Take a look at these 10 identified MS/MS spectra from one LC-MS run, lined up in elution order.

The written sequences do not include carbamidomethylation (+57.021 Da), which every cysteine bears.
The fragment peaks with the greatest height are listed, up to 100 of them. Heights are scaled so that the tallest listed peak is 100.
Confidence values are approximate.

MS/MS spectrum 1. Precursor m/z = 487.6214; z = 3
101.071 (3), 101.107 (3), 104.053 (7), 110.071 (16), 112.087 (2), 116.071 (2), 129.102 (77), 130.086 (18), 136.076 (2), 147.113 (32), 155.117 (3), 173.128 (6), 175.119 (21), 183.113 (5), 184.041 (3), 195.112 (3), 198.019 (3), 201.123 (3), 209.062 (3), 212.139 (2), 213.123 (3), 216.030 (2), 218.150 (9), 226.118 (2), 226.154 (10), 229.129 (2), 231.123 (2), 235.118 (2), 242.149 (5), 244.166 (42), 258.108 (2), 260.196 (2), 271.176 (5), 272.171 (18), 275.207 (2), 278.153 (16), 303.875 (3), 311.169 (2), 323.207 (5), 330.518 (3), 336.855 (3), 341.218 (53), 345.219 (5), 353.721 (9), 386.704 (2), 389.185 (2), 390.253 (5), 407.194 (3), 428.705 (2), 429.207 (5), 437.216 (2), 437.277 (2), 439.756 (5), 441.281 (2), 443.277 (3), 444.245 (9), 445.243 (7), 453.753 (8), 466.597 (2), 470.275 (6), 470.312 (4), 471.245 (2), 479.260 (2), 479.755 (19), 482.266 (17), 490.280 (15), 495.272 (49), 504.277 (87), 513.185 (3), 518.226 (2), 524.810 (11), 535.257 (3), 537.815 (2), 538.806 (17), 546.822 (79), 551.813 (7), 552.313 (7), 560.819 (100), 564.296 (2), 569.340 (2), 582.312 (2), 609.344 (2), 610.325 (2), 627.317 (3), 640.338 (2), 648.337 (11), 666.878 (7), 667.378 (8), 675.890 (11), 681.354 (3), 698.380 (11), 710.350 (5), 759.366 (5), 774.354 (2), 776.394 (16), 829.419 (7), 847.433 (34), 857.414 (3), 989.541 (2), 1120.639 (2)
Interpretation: RRHQQTVTIPPK
Estimated confidence: fairly high, 85%
Next best: something else (very low, 15%)
Ion assignments:
  560.819 b9 2+
  504.277 b8 2+
  129.102 y1-H2O
  341.218 y3
  495.272 b8-H2O 2+
  244.166 y2
  147.113 y1
  130.086 y1-NH3
  110.071 immonium H
  226.154 y2-H2O
  453.753 b7 2+
  552.313 b9-H2O 2+ iso1
  551.813 b9-H2O 2+
  445.243 b7-NH3 2+
  173.128 internal TV-CO
  183.113 internal TV-H2O
  323.207 y3-H2O
  101.107 immonium K
  101.071 immonium Q
  195.112 internal PP
  201.123 internal TV
  609.344 b10 2+
  437.277 y4-NH3
  989.541 b8-H2O
  112.087 immonium R-NH3
  1120.639 b9
Looks chimeric with: KAQIQEMK (2+), giving y2 278.153, y3 407.194, b4 441.281, y4 535.257, b5 569.340, y5 648.337, b6 698.380, y6 776.394, b7 829.419, y7 847.433

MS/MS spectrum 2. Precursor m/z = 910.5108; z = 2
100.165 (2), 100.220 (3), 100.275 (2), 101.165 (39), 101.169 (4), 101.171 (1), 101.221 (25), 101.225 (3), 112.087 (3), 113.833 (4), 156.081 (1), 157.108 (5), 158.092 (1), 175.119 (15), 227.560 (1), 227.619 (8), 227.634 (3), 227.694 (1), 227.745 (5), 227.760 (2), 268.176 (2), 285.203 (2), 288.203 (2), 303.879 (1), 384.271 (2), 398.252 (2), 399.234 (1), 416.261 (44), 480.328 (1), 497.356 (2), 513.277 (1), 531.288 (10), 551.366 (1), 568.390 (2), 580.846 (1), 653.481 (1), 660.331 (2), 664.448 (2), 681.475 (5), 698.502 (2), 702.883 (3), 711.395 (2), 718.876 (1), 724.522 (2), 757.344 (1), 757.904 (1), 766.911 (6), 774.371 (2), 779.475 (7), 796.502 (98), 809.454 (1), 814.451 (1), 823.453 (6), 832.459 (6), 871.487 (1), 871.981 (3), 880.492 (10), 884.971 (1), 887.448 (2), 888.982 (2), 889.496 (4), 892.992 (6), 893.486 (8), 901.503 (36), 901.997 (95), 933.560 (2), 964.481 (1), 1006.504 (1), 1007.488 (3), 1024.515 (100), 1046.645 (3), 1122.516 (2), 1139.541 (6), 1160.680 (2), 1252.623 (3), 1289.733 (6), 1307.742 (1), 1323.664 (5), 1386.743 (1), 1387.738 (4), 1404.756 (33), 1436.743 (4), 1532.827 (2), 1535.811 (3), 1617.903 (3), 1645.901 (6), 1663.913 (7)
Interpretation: RKVLAIDHLNEDQLR
Estimated confidence: high, 99%
Ion assignments:
  1024.515 y8
  796.502 b7
  901.997 prec-NH3 2+
  416.261 y3
  901.503 prec-H2O 2+
  1404.756 b12
  175.119 y1
  531.288 y4
  779.475 b7-NH3
  1663.913 y14
  1139.541 y9
  832.459 y14 2+
  1289.733 b11
  1645.901 b14
  766.911 b13 2+
  823.453 b14 2+
  157.108 y1-H2O
  1323.664 y11
  681.475 b6
  1436.743 y12
  1387.738 b12-NH3
  1535.811 y13
  1252.623 y10
  1617.903 a14
  702.883 b12 2+
  1046.645 b9
  112.087 immonium R-NH3
  1007.488 y8-NH3
  774.371 y6
  933.560 b8
  268.176 b2-NH3
  568.390 b5
  285.203 b2
  497.356 b4
  887.448 y7
  1122.516 y9-NH3
  1160.680 b10
  664.448 b6-NH3
  288.203 y2
  398.252 y3-H2O
  1532.827 b13
  660.331 y5
  384.271 b3
  399.234 y3-NH3
  653.481 a6
  757.344 y6-NH3
  551.366 b5-NH3
  718.876 y12 2+
  814.451 b14-H2O 2+
  1386.743 b12-H2O
  513.277 y4-H2O
  757.904 b13-H2O 2+
  480.328 b4-NH3
  580.846 b10 2+
  158.092 y1-NH3
  1006.504 y8-H2O

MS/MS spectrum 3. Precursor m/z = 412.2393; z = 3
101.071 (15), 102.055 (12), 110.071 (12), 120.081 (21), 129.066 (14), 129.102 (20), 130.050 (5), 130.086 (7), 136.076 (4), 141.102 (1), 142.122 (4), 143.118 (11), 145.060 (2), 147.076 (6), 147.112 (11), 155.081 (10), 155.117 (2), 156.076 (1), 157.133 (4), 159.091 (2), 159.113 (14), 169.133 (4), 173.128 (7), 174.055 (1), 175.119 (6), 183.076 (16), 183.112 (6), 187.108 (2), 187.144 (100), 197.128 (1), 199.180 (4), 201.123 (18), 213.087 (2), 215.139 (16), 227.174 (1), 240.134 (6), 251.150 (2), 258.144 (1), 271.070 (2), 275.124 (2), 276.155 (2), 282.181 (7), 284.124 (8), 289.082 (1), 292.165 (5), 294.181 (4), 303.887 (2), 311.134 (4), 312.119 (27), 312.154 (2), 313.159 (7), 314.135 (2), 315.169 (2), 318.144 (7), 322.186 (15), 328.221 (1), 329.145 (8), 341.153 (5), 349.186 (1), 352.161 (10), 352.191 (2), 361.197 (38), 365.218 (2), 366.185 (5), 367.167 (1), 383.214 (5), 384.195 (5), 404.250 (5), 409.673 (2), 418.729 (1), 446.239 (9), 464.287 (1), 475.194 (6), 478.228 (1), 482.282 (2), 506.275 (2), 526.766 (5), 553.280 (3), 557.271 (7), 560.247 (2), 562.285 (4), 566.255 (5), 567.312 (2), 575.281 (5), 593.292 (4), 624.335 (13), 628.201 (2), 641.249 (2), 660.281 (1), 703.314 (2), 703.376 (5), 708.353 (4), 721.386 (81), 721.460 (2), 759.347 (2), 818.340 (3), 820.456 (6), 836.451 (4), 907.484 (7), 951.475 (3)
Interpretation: TLLSVPGYKEK
Estimated confidence: high, 99%
Ion assignments:
  187.144 a2
  721.386 y6
  361.197 y6 2+
  129.102 y1-H2O
  215.139 b2
  624.335 y5
  102.055 immonium E
  147.112 y1
  446.239 internal PGYK
  907.484 y8
  318.144 internal PGY
  130.086 y1-NH3
  820.456 y7
  404.250 y3
  575.281 internal PGYKE
  703.376 y6-H2O
  136.076 immonium Y
  276.155 y2
  567.312 y4
  352.191 y6-H2O 2+
  197.128 b2-H2O
  478.228 internal GYKE
  328.221 b3
  258.144 y2-H2O
  349.186 internal GYK

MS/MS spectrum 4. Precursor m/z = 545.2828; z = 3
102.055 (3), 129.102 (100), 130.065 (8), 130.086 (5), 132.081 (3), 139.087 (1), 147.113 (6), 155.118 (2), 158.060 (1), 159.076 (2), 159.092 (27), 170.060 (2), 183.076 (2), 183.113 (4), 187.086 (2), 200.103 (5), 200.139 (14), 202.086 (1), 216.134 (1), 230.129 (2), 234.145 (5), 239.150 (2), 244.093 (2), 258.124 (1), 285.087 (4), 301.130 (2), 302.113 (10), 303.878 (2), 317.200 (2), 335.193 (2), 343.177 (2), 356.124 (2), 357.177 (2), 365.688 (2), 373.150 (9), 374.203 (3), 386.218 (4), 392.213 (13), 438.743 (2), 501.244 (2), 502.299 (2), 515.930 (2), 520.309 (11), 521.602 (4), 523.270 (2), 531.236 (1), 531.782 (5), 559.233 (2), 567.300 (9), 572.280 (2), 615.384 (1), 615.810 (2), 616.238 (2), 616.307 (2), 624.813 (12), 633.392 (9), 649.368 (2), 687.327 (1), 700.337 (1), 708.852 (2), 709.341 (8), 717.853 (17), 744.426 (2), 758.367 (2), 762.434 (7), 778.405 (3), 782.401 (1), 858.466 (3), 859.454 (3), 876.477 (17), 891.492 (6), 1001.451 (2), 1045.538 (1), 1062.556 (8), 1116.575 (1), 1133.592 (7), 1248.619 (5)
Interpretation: AKWDAWNELKGTSK
Estimated confidence: high, 99%
Ion assignments:
  129.102 y1-H2O
  717.853 y12 2+
  876.477 y8
  200.139 b2
  392.213 y4
  624.813 y11 2+
  520.309 y5
  302.113 internal WD
  373.150 internal WDA
  633.392 y6
  567.300 y10 2+
  1062.556 y9
  709.341 y12-NH3 2+
  762.434 y7
  1133.592 y10
  147.113 y1
  130.086 y1-NH3
  1248.619 y11
  234.145 y2
  531.782 y9 2+
  521.602 y13 3+
  386.218 b3
  183.113 b2-NH3
  374.203 y4-H2O
  859.454 y8-NH3
  102.055 immonium E
  858.466 y8-H2O
  317.200 y6 2+
  438.743 y8 2+
  572.280 b5
  744.426 y7-H2O
  502.299 y5-H2O
  523.270 y9-NH3 2+
  244.093 internal NE
  335.193 y3
  357.177 internal NEL
  758.367 b6
  230.129 internal AW-CO
  616.307 y11-H2O 2+ iso1
  1001.451 b8
  615.810 y11-H2O 2+
  708.852 y12-H2O 2+
  501.244 b4
  559.233 internal WDAW
  301.130 internal WN
  159.076 internal GT
  258.124 internal AW
  216.134 y2-H2O
  615.384 y6-H2O
  1045.538 y9-NH3
  1116.575 y10-NH3

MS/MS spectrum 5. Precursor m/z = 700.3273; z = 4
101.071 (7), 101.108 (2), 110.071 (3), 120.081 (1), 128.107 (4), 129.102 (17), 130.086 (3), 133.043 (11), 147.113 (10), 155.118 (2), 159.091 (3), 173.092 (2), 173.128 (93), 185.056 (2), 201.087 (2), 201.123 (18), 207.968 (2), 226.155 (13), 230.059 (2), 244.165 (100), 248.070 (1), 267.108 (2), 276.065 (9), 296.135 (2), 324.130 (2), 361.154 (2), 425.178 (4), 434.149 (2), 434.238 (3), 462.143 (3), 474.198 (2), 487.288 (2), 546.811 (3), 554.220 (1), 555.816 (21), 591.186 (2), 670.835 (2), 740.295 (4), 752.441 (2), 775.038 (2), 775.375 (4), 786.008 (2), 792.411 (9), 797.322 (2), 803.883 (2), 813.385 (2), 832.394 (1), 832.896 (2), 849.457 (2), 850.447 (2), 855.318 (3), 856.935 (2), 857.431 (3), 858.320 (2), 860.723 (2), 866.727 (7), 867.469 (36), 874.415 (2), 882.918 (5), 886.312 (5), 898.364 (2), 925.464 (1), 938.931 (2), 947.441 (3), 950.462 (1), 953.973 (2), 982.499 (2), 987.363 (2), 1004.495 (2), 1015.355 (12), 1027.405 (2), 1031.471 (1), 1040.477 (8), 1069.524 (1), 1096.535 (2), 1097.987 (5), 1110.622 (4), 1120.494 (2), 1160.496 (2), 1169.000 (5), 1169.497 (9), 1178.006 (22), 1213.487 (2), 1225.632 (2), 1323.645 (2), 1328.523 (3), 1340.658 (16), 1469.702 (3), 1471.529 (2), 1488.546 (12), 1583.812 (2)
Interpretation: TVCDWETGHEPFNDPALRGEKDPK
Estimated confidence: high, 99%
Ion assignments:
  244.165 y2
  173.128 a2
  555.816 y10 2+
  201.123 b2
  129.102 y1-H2O
  226.155 y2-H2O
  133.043 immonium C(cam)
  147.113 y1
  276.065 internal CD
  792.411 y14 2+
  866.727 y22 3+
  1110.622 y10
  775.375 y20 3+ iso1
  425.178 internal ETGH
  462.143 internal CDW
  546.811 y10-H2O 2+
  159.091 immonium W
  110.071 immonium H
  130.086 y1-NH3
  857.431 y15 2+ iso1
  474.198 internal WETG
  953.973 y17 2+
  361.154 b3
  813.385 y21 3+
  1004.495 y18 2+
  775.038 y20 3+
  591.186 internal CDWE
  267.108 internal HE
  324.130 internal GHE
  856.935 y15 2+
  101.108 immonium K
  1583.812 y14
  296.135 internal TGH
  487.288 y4
  248.070 internal CD-CO
  925.464 y16 2+
  120.081 immonium F

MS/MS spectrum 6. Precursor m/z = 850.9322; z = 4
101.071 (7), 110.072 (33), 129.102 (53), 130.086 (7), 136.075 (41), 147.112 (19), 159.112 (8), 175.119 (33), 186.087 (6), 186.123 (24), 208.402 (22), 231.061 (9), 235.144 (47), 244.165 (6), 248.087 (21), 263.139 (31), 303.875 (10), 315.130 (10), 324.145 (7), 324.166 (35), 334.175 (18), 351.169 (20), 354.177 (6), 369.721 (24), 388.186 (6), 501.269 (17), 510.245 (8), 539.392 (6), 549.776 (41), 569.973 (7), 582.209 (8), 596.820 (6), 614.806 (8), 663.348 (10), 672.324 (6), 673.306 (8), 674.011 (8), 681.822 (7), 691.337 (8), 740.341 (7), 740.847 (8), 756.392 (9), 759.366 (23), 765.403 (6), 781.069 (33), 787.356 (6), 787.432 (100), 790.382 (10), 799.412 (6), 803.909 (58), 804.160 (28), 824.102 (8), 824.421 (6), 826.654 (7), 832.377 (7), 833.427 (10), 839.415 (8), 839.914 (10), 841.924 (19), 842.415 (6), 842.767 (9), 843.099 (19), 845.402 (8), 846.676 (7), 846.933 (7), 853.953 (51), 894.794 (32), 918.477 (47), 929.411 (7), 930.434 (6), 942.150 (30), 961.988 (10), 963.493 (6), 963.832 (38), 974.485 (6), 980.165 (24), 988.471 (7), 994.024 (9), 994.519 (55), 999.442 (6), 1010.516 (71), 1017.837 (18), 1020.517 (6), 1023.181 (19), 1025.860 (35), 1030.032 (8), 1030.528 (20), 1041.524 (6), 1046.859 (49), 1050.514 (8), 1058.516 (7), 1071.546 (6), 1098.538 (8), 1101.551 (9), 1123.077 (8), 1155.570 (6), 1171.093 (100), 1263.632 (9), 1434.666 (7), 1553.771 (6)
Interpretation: VYAENAAGVGKPSHPSEPVLAIDACEPPRNVR
Estimated confidence: fairly high, 90%
Ion assignments:
  1171.093 y21 2+
  1010.516 y18 2+
  853.953 y15 2+
  1046.859 y30 3+
  235.144 a2
  918.477 y16 2+
  549.776 y9 2+
  136.075 immonium Y
  110.072 immonium H
  781.069 y21 3+
  175.119 y1
  894.794 y25 3+
  263.139 b2
  942.150 y27 3+
  980.165 y28 3+
  186.123 internal GK
  369.721 y6 2+
  1023.181 y29 3+
  843.099 y23 3+ iso1
  334.175 b3
  315.130 internal AEN
  961.988 y17 2+
  842.767 y23 3+
  1263.632 y23 2+
  674.011 y18 3+
  845.402 b25 3+
  691.337 b14 2+
  1098.538 y9
  846.676 prec-NH3 4+
  846.933 prec-NH3 4+ iso1
  186.087 internal NA

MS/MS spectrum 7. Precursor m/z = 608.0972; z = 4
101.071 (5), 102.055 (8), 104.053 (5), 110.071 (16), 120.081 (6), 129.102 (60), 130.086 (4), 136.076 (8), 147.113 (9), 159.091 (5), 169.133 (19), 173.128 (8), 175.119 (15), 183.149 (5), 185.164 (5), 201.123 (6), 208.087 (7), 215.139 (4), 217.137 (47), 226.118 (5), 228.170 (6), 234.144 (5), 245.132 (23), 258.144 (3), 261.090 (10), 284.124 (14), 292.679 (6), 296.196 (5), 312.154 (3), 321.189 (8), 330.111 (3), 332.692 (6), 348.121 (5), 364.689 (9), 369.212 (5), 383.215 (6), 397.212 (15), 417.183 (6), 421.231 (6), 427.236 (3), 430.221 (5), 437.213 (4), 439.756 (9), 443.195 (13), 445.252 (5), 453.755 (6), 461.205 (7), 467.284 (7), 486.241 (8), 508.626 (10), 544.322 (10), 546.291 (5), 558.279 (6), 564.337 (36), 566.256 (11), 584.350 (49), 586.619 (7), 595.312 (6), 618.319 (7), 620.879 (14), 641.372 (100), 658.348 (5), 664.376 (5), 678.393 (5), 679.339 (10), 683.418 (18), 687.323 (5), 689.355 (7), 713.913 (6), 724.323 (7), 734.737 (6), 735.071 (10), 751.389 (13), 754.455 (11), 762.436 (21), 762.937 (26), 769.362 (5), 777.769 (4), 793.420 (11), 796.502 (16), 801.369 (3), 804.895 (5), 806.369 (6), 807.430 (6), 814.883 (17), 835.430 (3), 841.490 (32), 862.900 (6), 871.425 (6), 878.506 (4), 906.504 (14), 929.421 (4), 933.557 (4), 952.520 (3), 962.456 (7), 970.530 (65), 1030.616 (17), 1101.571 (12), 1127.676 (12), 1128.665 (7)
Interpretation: VKLEGHELPADLPPHLVPPSKR
Estimated confidence: high, 99%
Ion assignments:
  641.372 internal PPHLVP
  584.350 y5
  564.337 y10 2+
  762.937 y14 2+ iso1
  762.436 y14 2+
  683.418 y6
  1030.616 y9
  796.502 y7
  110.071 immonium H
  175.119 y1
  397.212 b7 2+
  620.879 y11 2+
  906.504 b8
  284.124 internal PAD
  1127.676 y10
  793.420 b7
  735.071 y20 3+ iso1
  508.626 y14 3+
  544.322 internal PPHLV
  102.055 immonium E
  467.284 y8 2+
  453.755 b8 2+
  713.913 y13 2+
  595.312 b11 2+
  734.737 y20 3+
  292.679 y5 2+
  228.170 b2
  332.692 b6 2+
  664.376 b6
  678.393 y12 2+
  445.252 internal LPPH
  933.557 y8
  437.213 internal LEGH
  878.506 a8

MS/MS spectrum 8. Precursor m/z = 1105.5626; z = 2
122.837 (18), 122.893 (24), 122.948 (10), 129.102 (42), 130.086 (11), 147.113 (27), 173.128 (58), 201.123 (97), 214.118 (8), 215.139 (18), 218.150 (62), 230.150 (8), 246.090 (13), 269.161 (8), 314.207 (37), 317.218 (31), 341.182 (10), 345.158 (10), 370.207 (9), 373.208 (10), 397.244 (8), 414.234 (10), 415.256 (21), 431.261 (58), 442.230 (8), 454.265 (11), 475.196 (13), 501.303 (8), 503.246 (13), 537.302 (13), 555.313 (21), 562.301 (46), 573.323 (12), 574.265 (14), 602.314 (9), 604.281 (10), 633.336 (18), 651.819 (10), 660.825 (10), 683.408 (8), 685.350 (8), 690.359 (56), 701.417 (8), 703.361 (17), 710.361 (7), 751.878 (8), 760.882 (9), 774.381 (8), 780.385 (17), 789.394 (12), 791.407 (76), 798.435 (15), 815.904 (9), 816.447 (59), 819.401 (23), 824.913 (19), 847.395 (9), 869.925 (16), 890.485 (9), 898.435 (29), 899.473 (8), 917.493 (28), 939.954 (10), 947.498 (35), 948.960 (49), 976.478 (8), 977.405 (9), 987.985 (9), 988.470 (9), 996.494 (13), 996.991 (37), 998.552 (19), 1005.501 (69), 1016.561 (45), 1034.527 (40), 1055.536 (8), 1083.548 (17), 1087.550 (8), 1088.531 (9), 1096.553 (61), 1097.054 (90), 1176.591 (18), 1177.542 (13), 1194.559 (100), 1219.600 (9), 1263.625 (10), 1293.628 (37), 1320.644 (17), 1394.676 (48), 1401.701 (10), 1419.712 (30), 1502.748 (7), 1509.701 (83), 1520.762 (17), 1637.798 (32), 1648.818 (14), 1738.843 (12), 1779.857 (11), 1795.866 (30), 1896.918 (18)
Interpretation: TVLTGTKDTVCSGVTGAMNVAK
Estimated confidence: high, 99%
Ion assignments:
  1194.559 y12
  201.123 b2
  1097.054 prec-NH3 2+
  1509.701 y15
  791.407 y8
  1005.501 y20 2+
  218.150 y2
  1096.553 prec-H2O 2+
  816.447 b8
  173.128 a2
  431.261 y4
  690.359 y7
  948.960 y19 2+
  1394.676 y14
  562.301 y5
  1016.561 b10
  129.102 y1-H2O
  1034.527 y11
  996.991 b20 2+
  1293.628 y13
  314.207 b3
  947.498 y10
  1637.798 y16
  317.218 y3
  1419.712 b14
  1795.866 y18
  898.435 y18 2+
  917.493 b9
  147.113 y1
  819.401 y16 2+
  555.313 b6-H2O
  415.256 b4
  998.552 b10-H2O
  824.913 b17 2+
  1176.591 b11
  1896.918 y19
  633.336 y6
  215.139 internal LT
  1320.644 b13
  1520.762 b15
  780.385 b16-H2O 2+
  869.925 y17 2+
  798.435 b8-H2O
  1648.818 b17
  996.494 y20-H2O 2+
  1177.542 y12-NH3
  246.090 internal MN
  573.323 b6
  789.394 b16 2+
  1738.843 y17
  454.265 b5-H2O
  130.086 y1-NH3
  1779.857 b18
  651.819 b13-H2O 2+
  414.234 y4-NH3
  345.158 internal MNV
  1263.625 b12
  1401.701 b14-H2O
  660.825 b13 2+
  373.208 internal LTGT
  939.954 y19-H2O 2+
  987.985 b20-H2O 2+
  815.904 b17-H2O 2+
  760.882 b15 2+
  988.470 b20-NH3 2+
  701.417 b7
  751.878 b15-H2O 2+
  899.473 b9-H2O
  683.408 b7-H2O
  230.150 internal TK
  397.244 b4-H2O
  214.118 internal NV
  774.381 y8-NH3
  1502.748 b15-H2O
  710.361 b14 2+

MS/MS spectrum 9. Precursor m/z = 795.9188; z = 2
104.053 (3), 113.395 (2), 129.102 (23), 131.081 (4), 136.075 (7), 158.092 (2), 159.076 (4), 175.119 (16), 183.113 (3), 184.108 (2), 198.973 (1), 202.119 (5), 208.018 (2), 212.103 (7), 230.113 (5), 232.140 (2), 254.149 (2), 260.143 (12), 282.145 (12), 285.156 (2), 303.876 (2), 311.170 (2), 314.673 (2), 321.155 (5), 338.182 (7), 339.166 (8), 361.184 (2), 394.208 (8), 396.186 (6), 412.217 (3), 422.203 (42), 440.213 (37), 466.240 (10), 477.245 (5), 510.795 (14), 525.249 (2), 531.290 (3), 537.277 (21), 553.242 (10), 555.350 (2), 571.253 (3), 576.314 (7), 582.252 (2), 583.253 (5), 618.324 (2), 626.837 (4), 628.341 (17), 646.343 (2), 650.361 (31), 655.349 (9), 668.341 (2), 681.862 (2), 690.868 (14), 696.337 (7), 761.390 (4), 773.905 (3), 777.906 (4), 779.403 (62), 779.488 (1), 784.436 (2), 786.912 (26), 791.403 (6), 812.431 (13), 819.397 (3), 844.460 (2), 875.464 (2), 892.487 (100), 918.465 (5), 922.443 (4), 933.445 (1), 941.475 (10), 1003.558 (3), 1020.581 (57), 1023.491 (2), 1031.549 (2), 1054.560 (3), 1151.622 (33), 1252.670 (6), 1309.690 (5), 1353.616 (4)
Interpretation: (pyro)-QVAGTMKLELAQYR
Estimated confidence: high, 99%
Ion assignments:
  892.487 y7
  779.403 y6
  1020.581 y8
  422.203 b5-H2O
  440.213 b5
  1151.622 y9
  650.361 y5
  786.912 prec-H2O 2+
  537.277 y4
  175.119 y1
  690.868 y12 2+
  510.795 y8 2+
  812.431 b8
  282.145 b3
  260.143 internal MK
  466.240 y3
  553.242 b6-H2O
  941.475 b9
  655.349 y11 2+
  339.166 b4
  212.103 internal AGT-H2O
  338.182 y2
  576.314 y9 2+
  136.075 immonium Y
  1252.670 y10
  230.113 internal AGT
  1309.690 y11
  321.155 b4-H2O
  131.081 internal GT-CO
  159.076 internal GT
  761.390 y6-H2O
  626.837 y10 2+
  104.053 immonium M
  1054.560 b10
  412.217 a5
  183.113 a2
  571.253 b6
  1003.558 y8-NH3
  158.092 y1-NH3
  681.862 y12-H2O 2+
  784.436 a8
  646.343 y11-H2O 2+
  875.464 y7-NH3
  254.149 a3
  618.324 b12-H2O 2+
  311.170 a4

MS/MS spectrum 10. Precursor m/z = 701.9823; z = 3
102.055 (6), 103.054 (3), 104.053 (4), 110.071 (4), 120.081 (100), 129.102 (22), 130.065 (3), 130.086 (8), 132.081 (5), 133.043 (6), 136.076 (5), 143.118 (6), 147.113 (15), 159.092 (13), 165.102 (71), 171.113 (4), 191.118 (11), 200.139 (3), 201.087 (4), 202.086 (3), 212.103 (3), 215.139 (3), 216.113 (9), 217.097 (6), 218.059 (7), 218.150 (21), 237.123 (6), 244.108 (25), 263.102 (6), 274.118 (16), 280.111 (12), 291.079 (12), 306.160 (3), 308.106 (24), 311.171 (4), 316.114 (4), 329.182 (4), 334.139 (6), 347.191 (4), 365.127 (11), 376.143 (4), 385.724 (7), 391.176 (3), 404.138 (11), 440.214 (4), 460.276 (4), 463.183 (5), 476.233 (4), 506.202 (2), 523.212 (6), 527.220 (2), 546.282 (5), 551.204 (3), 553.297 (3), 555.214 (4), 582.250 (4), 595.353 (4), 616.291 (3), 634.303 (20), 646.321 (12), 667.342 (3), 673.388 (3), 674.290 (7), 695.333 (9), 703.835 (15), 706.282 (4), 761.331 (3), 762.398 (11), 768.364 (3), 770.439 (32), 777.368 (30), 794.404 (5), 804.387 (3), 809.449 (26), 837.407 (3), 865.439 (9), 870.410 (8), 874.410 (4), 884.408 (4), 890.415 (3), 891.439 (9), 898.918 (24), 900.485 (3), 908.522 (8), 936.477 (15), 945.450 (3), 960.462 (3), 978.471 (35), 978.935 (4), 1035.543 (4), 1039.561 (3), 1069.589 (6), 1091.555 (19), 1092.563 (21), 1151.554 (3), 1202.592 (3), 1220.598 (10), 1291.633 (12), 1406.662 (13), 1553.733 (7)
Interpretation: FCGWFDAELSEKGTEEAK
Estimated confidence: high, 99%
Ion assignments:
  120.081 immonium F
  978.471 y9
  777.368 y14 2+
  244.108 internal GW
  308.106 b2
  898.918 y16 2+
  129.102 y1-H2O
  1092.563 y10 iso1
  218.150 y2
  634.303 y6
  1091.555 y10
  147.113 y1
  703.835 y13 2+
  159.092 immonium W
  1406.662 y13
  280.111 a2
  1291.633 y12
  646.321 y12 2+
  404.138 internal CGW
  762.398 y7
  365.127 b3
  1220.598 y11
  216.113 internal GW-CO
  891.439 y8
  870.410 y15 2+
  130.086 y1-NH3
  218.059 internal CG
  1553.733 y14
  133.043 immonium C(cam)
  523.212 a4
  334.139 internal FDA
  263.102 internal FD
  102.055 immonium E
  463.183 internal FDAE
  546.282 y10 2+
  316.114 internal DAE
  978.935 y17 2+
  329.182 y3-H2O
  347.191 y3
  201.087 internal AE
  476.233 y4
  874.410 y8-NH3
  616.291 y6-H2O
  768.364 y14-H2O 2+
  1202.592 y11-H2O
  551.204 b4
  200.139 y2-H2O
  960.462 y9-H2O
  391.176 internal GWF
  506.202 internal GWFD

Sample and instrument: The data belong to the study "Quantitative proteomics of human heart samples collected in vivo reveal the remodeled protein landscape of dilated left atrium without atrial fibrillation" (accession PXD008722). The analysed material came from Homo sapiens. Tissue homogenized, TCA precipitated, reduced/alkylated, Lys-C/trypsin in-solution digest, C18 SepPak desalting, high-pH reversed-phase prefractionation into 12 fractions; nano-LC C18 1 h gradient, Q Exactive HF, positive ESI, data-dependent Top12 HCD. Protein digestion was performed with trypsin. Spectra were acquired by HCD fragmentation.